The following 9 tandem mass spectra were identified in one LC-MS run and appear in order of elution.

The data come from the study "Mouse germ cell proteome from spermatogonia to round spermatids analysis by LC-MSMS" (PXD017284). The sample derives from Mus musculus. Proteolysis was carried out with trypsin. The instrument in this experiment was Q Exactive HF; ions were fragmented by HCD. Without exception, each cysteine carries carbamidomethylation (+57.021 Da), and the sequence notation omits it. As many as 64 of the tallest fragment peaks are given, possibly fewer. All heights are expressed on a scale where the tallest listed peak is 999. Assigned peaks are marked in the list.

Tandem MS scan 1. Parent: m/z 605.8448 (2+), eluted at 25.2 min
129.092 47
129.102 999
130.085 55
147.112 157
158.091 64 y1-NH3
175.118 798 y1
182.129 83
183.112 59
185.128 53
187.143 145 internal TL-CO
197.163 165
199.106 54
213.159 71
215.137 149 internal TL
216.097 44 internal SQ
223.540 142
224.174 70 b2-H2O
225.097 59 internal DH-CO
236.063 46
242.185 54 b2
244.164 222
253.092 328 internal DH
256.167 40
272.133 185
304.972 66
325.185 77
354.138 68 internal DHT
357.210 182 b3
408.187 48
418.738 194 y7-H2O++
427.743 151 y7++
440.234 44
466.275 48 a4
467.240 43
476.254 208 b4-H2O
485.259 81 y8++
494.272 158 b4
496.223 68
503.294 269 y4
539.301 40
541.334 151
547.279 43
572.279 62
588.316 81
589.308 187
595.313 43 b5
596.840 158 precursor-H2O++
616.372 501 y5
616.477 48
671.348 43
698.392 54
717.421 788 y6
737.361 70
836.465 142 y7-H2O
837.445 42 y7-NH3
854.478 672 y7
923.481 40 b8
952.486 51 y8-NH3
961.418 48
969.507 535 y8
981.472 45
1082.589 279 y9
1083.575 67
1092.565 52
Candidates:
- KLDHTLSQIR: 99%
Chemical formula: C52H91N17O16
Error: -6.5 ppm
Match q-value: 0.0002
Species: Mus musculus
Measured neutral mass: 1209.675 Da

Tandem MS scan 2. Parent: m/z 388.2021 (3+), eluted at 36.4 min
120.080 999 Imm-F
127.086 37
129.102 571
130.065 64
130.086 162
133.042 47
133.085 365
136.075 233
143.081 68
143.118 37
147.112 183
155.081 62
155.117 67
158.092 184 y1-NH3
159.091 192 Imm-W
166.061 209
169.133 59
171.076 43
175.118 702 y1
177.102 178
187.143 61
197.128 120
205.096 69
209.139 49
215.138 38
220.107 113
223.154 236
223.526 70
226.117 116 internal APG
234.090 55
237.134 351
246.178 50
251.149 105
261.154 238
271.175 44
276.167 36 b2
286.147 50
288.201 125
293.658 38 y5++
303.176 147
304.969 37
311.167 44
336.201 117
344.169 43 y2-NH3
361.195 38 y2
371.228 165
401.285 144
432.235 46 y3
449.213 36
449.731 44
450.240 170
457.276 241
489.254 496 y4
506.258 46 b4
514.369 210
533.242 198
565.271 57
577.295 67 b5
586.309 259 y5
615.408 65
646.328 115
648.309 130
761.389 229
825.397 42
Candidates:
- KFETAPGAWR: 99%
Chemical formula: C54H79N15O14
Error: -7.4 ppm
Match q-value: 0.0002
Species: Mus musculus
Measured neutral mass: 1161.584 Da

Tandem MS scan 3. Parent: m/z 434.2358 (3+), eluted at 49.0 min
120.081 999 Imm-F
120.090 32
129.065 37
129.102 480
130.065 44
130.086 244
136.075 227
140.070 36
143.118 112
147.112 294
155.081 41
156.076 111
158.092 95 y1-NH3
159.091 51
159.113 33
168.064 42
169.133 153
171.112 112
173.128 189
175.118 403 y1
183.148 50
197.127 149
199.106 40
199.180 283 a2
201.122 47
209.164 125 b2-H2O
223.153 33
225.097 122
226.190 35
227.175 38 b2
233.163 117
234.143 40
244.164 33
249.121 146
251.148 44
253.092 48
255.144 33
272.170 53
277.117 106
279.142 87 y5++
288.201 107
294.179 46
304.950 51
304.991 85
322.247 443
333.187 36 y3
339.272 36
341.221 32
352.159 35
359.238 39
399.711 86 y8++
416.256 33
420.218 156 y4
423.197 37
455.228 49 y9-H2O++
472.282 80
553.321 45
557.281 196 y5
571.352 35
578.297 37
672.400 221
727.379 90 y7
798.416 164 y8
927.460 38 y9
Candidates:
- LLFEAGLHSSAR: 99%
Chemical formula: C58H93N17O17
Error: -6.1 ppm
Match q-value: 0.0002
Species: Mus musculus
Measured neutral mass: 1299.686 Da

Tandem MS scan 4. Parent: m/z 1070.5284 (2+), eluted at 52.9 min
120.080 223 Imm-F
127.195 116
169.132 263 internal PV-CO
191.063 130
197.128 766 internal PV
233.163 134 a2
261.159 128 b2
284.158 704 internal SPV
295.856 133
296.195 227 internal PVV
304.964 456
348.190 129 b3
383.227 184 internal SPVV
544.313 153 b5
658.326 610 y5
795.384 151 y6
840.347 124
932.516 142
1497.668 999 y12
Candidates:
- FLSPVVPNYDNVHPNYHK: 90%
Chemical formula: C100H142N26O27
Error: -5.4 ppm
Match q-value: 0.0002
Species: Mus musculus
Measured neutral mass: 2139.042 Da

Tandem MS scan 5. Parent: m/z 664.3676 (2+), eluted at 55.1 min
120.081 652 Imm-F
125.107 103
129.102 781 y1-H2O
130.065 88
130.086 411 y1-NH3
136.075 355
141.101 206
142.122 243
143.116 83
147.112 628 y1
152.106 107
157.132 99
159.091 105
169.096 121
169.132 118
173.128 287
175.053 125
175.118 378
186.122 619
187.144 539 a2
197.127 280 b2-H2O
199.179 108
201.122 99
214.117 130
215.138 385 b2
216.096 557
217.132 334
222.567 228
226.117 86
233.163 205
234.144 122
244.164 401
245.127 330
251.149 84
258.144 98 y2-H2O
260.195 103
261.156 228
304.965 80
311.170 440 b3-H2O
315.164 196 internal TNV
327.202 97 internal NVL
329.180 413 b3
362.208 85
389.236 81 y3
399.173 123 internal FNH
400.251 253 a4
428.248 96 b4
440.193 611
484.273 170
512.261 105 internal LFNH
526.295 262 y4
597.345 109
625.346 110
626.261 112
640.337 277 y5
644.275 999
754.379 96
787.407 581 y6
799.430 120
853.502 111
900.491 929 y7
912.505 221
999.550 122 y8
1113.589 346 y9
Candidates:
- LTNVLFNHLEK: 99%
Chemical formula: C61H98N16O17
Error: -6.7 ppm
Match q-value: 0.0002
Species: Mus musculus
Measured neutral mass: 1326.721 Da

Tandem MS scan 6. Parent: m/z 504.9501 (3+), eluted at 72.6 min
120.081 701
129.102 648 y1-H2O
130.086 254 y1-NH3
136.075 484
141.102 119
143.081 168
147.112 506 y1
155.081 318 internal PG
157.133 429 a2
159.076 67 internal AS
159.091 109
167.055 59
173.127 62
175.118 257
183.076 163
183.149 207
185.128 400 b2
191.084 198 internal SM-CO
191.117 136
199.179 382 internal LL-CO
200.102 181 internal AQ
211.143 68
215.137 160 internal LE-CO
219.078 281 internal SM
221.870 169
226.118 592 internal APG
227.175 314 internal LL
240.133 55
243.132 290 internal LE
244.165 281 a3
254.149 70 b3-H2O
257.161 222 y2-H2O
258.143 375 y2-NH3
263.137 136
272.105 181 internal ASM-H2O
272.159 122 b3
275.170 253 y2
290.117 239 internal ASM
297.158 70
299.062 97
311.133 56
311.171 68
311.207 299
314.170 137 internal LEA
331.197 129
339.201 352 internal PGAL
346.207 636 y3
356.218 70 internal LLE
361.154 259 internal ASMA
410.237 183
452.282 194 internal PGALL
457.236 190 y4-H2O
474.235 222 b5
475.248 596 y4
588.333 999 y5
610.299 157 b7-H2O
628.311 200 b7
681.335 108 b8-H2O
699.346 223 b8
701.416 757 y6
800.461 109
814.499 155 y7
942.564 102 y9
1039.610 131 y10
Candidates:
- IASMAPGALLLEAQK: 99%
Chemical formula: C67H117N17O20S
Error: -6.4 ppm
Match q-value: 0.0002
Species: Mus musculus
Measured neutral mass: 1511.828 Da

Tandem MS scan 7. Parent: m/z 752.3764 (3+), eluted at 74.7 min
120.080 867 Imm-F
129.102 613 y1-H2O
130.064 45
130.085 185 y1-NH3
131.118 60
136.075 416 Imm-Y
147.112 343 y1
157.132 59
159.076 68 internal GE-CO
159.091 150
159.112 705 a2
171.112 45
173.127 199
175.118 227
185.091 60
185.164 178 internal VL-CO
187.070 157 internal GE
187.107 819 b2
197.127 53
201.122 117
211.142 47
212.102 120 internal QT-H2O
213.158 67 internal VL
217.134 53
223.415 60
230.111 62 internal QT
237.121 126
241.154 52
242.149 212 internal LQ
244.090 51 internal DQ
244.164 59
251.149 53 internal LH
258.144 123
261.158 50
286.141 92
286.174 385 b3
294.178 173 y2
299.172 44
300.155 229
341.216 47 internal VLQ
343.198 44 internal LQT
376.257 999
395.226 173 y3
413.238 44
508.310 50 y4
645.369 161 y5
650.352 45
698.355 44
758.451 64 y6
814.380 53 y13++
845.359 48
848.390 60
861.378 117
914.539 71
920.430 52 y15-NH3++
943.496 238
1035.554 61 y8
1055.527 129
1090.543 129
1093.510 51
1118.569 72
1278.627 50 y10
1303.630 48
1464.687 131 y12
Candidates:
- SVVLQTYGEDQNYLHLTFK: 99%
Chemical formula: C103H155N25O32
Error: -8.7 ppm
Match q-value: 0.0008
Species: Mus musculus
Measured neutral mass: 2254.107 Da

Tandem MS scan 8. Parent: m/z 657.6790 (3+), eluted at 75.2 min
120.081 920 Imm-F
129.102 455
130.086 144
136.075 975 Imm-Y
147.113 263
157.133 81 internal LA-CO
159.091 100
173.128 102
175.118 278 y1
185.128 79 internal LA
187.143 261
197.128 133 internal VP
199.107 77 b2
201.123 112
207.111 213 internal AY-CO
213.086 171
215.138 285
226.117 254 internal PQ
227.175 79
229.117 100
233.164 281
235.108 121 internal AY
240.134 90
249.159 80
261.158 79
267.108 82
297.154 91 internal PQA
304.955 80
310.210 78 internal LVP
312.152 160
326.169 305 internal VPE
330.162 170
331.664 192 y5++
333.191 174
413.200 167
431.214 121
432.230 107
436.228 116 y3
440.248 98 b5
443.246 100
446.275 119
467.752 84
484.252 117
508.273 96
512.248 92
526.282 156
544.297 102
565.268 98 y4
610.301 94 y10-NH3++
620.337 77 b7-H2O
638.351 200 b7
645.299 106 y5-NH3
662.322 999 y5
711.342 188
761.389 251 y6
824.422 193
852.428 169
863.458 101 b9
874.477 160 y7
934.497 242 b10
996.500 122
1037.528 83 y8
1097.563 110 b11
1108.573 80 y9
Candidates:
- TPGLAPTPQAYLVPENFR: 99%
Chemical formula: C91H139N23O26
Error: -5.6 ppm
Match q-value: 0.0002
Species: Mus musculus
Measured neutral mass: 1970.015 Da

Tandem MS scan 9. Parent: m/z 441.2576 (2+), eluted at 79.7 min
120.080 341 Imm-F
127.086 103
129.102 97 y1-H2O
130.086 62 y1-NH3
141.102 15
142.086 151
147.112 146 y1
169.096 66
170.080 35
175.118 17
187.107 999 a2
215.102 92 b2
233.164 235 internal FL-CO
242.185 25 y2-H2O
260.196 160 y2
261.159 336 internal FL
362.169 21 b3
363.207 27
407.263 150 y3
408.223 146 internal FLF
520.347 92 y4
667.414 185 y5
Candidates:
- DVFLFLK: 99%
Chemical formula: C45H68N8O10
Error: -5.9 ppm
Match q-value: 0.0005
Species: Mus musculus
Measured neutral mass: 880.501 Da